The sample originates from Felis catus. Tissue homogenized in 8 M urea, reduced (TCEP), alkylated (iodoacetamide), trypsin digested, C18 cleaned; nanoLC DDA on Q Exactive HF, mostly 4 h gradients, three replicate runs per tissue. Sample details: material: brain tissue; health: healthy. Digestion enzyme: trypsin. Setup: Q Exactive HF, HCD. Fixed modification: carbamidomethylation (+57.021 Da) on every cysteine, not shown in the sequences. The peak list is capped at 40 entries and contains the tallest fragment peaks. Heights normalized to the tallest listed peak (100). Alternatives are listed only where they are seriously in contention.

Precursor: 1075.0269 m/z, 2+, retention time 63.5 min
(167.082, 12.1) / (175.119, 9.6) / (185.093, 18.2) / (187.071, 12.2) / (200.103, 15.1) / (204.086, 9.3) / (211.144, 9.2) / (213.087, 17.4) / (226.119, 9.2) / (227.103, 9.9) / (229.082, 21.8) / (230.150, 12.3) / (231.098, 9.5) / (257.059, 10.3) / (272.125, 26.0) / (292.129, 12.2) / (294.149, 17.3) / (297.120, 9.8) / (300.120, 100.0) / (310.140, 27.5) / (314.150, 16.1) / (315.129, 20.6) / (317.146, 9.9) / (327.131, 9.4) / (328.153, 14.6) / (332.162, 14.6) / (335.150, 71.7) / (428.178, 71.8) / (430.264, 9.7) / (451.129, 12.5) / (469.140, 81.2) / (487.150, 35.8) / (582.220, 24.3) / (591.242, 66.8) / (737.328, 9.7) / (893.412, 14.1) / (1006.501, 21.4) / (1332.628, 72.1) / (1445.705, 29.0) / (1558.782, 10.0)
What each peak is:
b3 300.120
y12 1332.628
b4 428.178
y2 335.150
b5 591.242
y13 1445.705
a3 272.125
b2 229.082
y9 1006.501
int. DAQ 315.129
int. AQ 200.103
y8 893.412
int. QY 292.129
int. DA 187.071
y14 1558.782
y6 737.328
y1 175.119
int. PND 327.131
int. LP 211.144
ID: (+42.01)-ADAQYILPNDIGVSSLDCR, 99%
PTMs: acetylation on the N-terminus
Molecular formula: C91H145N25O33S
Theoretical neutral mass: 2148.0157 Da
Bonds covered: 11 of 18
Protein match: Dipeptidyl aminopeptidase III (P3H1, A0ABI8ASH2)
Location: 104-122
Neutral mass: 2148.039 Da
Residues whose order the peaks leave open: A1-D2, P8-D10, G12-V13, S14-D17